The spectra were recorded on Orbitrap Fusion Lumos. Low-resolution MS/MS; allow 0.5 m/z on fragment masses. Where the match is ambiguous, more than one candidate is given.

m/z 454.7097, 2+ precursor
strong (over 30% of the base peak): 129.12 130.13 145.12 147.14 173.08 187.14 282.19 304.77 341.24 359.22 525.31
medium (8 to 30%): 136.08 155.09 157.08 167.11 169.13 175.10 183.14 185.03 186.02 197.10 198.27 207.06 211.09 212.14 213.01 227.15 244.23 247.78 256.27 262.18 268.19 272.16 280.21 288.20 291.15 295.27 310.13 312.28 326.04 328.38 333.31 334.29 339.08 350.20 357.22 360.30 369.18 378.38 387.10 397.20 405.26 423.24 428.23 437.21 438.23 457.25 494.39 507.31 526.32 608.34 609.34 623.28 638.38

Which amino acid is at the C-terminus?
It is lysine (K).

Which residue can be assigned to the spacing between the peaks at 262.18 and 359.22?
The residue matching the gap of 97.04 is proline (P), residue mass 97.05.

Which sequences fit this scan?
ATLPS(ph)PDK (confidence 0.99)

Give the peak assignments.
525.31 is y5-H3PO4, 359.22 is y3, 147.14 is y1, 129.12 is y1-H2O, 173.08 is b2, 145.12 is a2, 155.09 is b2-H2O, 428.23 is y4-H3PO4, 268.19 is b3-H2O, 638.38 is y6-H3PO4, 623.28 is y5, 262.18 is y2

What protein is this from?
Ubiquitin-like modifier-activating enzyme 1 (Uba1, Q02053), residues 831 to 838.